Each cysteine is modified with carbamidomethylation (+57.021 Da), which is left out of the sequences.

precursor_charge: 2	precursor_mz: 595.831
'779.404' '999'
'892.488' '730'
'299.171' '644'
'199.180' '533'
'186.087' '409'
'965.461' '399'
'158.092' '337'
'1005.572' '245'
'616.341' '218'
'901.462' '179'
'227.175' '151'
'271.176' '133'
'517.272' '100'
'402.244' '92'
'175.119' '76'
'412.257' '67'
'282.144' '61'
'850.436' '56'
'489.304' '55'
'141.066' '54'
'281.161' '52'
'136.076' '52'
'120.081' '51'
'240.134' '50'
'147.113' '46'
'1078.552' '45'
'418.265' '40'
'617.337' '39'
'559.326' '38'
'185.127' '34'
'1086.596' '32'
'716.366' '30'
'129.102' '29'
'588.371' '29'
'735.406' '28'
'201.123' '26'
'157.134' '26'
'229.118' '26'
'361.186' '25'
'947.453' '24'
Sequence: NALIYVDNIR (80%); NAIIYVDNIR (20%)
These differ only by I and L, which have the same mass.
Measured neutral mass: 1189.647 Da
Annotation under the best match:
'779.404' '999' = y6
'892.488' '730' = y7
'299.171' '644' = b3
'199.180' '533' = unassigned
'186.087' '409' = b2
'965.461' '399' = unassigned
'158.092' '337' = a2
'1005.572' '245' = y8
'616.341' '218' = y5
'901.462' '179' = unassigned
'227.175' '151' = unassigned
'271.176' '133' = a3
'517.272' '100' = y4
'402.244' '92' = y3
'175.119' '76' = y1
'412.257' '67' = b4
'282.144' '61' = b3-NH3
'850.436' '56' = unassigned
'489.304' '55' = unassigned
'141.066' '54' = unassigned
'281.161' '52' = b3-H2O
'136.076' '52' = immonium Y
'120.081' '51' = unassigned
'240.134' '50' = unassigned
'147.113' '46' = unassigned
'1078.552' '45' = unassigned
'418.265' '40' = unassigned
'617.337' '39' = unassigned
'559.326' '38' = unassigned
'185.127' '34' = internal-AL
'1086.596' '32' = unassigned
'716.366' '30' = unassigned
'129.102' '29' = unassigned
'588.371' '29' = unassigned
'735.406' '28' = unassigned
'201.123' '26' = unassigned
'157.134' '26' = internal-AL-CO
'229.118' '26' = unassigned
'361.186' '25' = unassigned
'947.453' '24' = unassigned
Looks chimeric with: LIDDM(ox)VASALK [z=2] - y1 147.113, b2 227.175, y4 418.265, y5 489.304, y6 588.371, y7 735.406, y8 850.436, y9 965.461

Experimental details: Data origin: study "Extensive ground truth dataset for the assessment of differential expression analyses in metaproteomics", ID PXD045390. Digestion of the proteins employed trypsin. Acquisition details: instrument Orbitrap Exploris 480, fragmentation HCD.